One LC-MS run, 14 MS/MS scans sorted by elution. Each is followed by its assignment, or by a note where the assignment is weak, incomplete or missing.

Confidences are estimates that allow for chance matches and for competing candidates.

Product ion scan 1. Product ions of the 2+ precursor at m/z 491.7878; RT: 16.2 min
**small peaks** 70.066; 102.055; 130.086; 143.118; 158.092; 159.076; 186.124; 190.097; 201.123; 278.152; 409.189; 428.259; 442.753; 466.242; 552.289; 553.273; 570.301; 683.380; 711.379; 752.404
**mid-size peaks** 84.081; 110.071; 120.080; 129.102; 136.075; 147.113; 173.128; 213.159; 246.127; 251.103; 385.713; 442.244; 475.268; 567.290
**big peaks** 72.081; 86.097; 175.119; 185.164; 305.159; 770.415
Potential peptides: no peptide assigned

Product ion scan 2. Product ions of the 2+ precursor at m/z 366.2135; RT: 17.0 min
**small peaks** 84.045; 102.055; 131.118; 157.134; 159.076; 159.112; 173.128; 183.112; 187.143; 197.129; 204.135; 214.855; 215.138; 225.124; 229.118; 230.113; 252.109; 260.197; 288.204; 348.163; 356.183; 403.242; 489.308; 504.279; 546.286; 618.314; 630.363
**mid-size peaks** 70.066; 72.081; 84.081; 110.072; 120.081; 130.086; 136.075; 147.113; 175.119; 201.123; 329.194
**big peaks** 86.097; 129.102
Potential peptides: no peptide assigned

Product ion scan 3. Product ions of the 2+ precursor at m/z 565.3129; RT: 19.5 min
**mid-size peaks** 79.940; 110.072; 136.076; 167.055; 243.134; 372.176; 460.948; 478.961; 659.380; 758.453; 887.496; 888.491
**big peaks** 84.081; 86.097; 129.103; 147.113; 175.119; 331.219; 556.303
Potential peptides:
* LEEVGKEVAR [moderate, 80%]
Interpreted peaks:
| m/z | ion |
|---|---|
| 175.119 | y1 |
| 659.380 | y6 |
| 758.453 | y7 |
| 887.496 | y8 |
| 243.134 | b2 |
| 372.176 | b3 |
| 84.081 | K-NH3 immonium |
| 86.097 | L/I immonium |

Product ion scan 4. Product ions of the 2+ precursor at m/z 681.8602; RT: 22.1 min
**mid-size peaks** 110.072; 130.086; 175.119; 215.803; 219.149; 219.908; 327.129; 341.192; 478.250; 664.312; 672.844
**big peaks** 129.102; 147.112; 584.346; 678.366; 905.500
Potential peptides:
* ETNLNLSIHHGK [high, 90%]
Interpreted peaks:
| m/z | ion |
|---|---|
| 147.112 | y1 |
| 341.192 | y3 |
| 478.250 | y4 |
| 678.366 | y6 |
| 905.500 | y8 |
| 129.102 | y1-H2O |
| 130.086 | y1-NH3 |
| 327.129 | b3-H2O |
| 110.072 | H immonium |

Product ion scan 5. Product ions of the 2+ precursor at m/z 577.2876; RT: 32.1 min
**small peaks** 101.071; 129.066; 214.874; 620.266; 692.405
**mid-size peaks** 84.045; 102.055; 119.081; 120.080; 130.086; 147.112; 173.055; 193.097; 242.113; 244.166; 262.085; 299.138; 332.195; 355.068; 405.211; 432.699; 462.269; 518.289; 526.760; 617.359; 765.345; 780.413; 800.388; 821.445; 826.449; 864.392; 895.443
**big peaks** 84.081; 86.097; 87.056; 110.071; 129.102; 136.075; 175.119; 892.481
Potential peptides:
* TC(cam)AEEFLKR [high, 90%]
Interpreted peaks:
| m/z | ion |
|---|---|
| 175.119 | y1 |
| 692.405 | y5 |
| 821.445 | y6 |
| 892.481 | y7 |
| 526.760 | y8 2+ |
| 262.085 | b2 |
| 84.045 | E-H2O immonium |
| 84.081 | K-NH3 immonium |
| 86.097 | L/I immonium |
| 102.055 | E immonium |
| 120.080 | F immonium |

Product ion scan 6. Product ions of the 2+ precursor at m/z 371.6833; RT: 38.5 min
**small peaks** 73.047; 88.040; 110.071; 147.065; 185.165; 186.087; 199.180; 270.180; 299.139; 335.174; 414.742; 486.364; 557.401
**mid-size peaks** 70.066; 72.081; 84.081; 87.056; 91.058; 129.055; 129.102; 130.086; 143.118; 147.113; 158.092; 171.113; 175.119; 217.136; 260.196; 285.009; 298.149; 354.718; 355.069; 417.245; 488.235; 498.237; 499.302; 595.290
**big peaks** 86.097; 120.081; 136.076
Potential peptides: none found

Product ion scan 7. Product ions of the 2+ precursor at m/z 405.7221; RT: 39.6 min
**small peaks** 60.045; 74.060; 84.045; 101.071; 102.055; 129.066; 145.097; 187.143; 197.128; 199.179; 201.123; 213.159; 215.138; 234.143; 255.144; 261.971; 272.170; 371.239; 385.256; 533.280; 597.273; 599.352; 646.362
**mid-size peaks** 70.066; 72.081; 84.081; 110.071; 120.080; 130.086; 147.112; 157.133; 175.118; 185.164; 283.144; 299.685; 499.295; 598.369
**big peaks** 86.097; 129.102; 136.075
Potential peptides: unassigned

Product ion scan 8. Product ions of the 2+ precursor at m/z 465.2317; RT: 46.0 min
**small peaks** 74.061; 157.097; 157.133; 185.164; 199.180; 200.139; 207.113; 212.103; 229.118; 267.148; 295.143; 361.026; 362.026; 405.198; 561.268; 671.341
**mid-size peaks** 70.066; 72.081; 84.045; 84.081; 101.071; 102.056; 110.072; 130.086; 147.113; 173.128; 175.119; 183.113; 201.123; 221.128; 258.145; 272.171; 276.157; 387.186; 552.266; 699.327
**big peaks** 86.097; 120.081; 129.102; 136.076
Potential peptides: unidentified

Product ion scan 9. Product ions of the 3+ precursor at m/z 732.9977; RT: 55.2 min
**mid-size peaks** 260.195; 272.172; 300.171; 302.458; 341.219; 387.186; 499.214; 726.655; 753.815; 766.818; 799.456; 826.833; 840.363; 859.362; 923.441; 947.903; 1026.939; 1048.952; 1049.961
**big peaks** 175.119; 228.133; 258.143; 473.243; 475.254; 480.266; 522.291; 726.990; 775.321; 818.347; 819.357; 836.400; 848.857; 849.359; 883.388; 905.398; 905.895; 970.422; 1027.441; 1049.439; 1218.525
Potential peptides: no confident match

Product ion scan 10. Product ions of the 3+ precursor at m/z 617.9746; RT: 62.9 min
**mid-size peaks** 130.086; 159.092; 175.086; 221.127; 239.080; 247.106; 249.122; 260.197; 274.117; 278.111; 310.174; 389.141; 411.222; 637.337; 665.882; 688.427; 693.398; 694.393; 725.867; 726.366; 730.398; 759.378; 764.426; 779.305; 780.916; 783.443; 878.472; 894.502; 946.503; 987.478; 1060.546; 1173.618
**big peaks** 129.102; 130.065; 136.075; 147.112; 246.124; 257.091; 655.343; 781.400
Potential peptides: unidentified

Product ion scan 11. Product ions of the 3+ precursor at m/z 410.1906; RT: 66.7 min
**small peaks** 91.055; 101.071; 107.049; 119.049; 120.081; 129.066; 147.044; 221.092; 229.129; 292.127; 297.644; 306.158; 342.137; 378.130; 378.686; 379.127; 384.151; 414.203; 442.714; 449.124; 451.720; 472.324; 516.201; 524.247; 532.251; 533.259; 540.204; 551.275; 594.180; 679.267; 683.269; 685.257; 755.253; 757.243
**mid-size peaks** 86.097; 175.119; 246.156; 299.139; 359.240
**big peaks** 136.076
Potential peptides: unknown

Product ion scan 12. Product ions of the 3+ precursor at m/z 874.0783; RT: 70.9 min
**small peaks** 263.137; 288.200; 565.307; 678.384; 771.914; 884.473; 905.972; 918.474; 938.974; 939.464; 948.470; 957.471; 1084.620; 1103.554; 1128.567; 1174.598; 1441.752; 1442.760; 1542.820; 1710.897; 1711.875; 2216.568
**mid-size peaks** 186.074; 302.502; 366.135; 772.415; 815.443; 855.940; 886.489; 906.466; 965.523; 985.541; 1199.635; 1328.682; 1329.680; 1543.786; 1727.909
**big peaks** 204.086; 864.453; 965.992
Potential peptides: unidentified

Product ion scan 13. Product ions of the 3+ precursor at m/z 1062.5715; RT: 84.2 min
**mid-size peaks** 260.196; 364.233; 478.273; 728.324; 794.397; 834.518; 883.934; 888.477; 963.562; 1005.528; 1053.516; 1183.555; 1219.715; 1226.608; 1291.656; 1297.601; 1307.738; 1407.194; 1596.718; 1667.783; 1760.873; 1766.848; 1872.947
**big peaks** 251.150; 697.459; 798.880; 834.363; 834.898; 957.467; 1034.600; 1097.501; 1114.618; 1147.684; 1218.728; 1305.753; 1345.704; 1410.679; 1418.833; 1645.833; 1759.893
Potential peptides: unassigned

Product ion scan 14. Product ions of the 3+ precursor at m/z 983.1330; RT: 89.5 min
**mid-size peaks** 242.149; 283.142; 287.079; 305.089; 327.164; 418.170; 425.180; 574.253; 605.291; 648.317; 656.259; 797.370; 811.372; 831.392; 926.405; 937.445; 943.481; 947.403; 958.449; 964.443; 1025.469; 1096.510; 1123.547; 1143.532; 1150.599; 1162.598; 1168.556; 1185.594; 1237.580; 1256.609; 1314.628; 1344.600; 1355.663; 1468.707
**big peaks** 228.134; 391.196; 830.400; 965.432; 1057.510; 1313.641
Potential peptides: unidentified

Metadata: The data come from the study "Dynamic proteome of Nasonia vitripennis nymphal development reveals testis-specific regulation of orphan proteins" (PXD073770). The sample derives from Nasonia vitripennis. Tissues crushed in liquid nitrogen, lysed in PBS with 0.1% SDS and protease inhibitors; 15 µg short-run SDS-PAGE, single band in-gel reduced, alkylated, trypsin-digested; label-free nanoLC-MS/MS on Q Exactive HF. Digestion of the proteins employed trypsin. These spectra were measured on Q Exactive HF.